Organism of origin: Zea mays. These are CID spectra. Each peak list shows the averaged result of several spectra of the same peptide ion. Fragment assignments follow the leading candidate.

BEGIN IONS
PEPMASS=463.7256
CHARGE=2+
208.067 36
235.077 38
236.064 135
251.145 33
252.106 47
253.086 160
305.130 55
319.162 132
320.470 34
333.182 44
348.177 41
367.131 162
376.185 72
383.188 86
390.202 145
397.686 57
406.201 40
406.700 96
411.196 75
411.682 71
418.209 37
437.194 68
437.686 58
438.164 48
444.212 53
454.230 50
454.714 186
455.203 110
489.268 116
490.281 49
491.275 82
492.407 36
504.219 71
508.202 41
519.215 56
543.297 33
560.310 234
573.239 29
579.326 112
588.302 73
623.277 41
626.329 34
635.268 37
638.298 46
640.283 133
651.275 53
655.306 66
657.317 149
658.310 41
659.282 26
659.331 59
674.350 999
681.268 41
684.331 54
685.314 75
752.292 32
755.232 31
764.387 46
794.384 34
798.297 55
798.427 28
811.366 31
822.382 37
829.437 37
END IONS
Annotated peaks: y3 = 319.162 | y4 = 390.202 | y5 = 489.268 | y6 = 560.310 | y7 = 674.350 | y8 2+ = 406.201 | b2 = 253.086 | b3 = 367.131 | b4 = 438.164 | b8 = 752.292 | y6-NH3 = 543.297 | y7-NH3 = 657.317 | y8-NH3 = 794.384 | y8-NH3 2+ = 397.686 | b2-H2O = 235.077 | b5-H2O = 519.215 | precursor-H2O 2+ = 454.714 | precursor-NH3 2+ = 455.203 | internal-HN = 252.106 | y7-NH3 isotope = 658.310
Top candidate: DHNAVASGR 99%
Elemental formula: C36H59N15O14; Residues the ladder does not order: S7-G8